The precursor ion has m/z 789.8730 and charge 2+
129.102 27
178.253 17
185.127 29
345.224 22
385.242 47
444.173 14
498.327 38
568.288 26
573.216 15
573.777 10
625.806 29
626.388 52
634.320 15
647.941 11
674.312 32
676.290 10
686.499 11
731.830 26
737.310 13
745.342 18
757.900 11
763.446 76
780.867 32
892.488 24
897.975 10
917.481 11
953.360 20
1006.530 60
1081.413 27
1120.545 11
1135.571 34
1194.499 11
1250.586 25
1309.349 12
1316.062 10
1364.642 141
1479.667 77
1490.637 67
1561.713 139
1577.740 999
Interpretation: VDNDENEHQLSLR(+10.01), very high
Modified residues: a heavy SILAC label on R13
Elemental formula: C57[13C]6H101N17[15N]4O26
Calculated mass: 1577.7309 Da
Precursor mass error: +0.3 ppm
Cleavages seen: 11 of 12
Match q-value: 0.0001
Ions assigned: 1364.642 y11 | 1479.667 y12 | 763.446 y6 | 1006.530 y8 | 626.388 y5 | 385.242 y3 | 498.327 y4 | 1135.571 y9 | 780.867 p-H2O(2+) | 674.312 y11-NH3(2+) | 185.127 y1 | 625.806 y10(2+) | 1081.413 b9 | 568.288 y9(2+) | 731.830 y12-NH3(2+) | 892.488 y7 | 953.360 b8 | 573.216 b5 | 444.173 b4 | 1194.499 b10

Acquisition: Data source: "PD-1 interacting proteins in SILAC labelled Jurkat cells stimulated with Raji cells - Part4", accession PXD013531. The sample derives from Homo sapiens. Sample details: strain: Jurkat T cells with heavy-labelled Raji B cells; material: PD-1-OST affinity-purified complexes from cell lysate; extract: Strep-Tactin affinity purification. Peptides were generated by digestion with trypsin. The experiment used Orbitrap Fusion Lumos as its mass spectrometer. These are deconvoluted peaks, so an ion of higher charge, the precursor included, can appear at its 1+ m/z.